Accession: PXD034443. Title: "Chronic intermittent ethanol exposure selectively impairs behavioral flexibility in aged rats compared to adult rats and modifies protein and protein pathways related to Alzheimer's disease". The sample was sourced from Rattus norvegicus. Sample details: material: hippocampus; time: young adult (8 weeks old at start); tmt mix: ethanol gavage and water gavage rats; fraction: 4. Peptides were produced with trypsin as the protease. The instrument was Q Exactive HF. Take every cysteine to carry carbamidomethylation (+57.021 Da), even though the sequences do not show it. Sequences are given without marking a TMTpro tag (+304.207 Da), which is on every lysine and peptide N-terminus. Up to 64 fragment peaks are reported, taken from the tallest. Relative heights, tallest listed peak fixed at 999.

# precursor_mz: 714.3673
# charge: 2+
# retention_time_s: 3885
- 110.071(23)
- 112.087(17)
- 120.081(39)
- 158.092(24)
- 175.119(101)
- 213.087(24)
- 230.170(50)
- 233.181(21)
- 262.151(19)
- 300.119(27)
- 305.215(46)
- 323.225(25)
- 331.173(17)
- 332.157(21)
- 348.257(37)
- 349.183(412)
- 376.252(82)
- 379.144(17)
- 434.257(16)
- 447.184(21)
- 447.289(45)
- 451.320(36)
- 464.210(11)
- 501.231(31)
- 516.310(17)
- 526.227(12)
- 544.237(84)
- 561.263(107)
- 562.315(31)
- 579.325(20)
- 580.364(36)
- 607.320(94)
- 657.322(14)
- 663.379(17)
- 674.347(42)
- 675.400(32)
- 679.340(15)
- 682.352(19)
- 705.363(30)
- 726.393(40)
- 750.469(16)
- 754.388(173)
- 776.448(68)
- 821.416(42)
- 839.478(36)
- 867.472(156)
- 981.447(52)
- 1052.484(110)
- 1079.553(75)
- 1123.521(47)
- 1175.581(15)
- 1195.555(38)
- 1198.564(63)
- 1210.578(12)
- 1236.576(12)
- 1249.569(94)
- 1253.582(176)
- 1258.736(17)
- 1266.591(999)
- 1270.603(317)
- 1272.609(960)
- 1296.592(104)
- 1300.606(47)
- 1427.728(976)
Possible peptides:
1. AACFLPDSSR (high, 99%)
Modifications: only the fixed ones | Molecular formula: C55[13C]7H99N15[15N]2O19S | Precursor mass error: +0.1 ppm | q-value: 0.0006 | Stretches of unproven order: none
Assigned peaks: [(112.09, "immonium R-NH3"), (120.08, "immonium F"), (158.09, "y1-NH3"), (175.12, "y1"), (262.15, "y2"), (300.12, "internal-PDS"), (305.22, "whole tag"), (331.17, "y3-H2O"), (332.16, "y3-NH3"), (348.26, "a1"), (349.18, "y3"), (376.25, "b1"), (379.14, "internal-ACF"), (447.18, "y4-NH3"), (447.29, "b2"), (464.21, "y4"), (544.24, "y5-NH3"), (561.26, "y5"), (579.33, "a3"), (607.32, "b3"), (657.32, "y6-NH3"), (674.35, "y6"), (705.36, "precursor-H2O++"), (726.39, "a4"), (754.39, "b4"), (821.42, "y7"), (839.48, "a5"), (867.47, "b5"), (981.45, "y8"), (1052.48, "y9"), (1079.55, "b7"), (1427.73, "precursor")]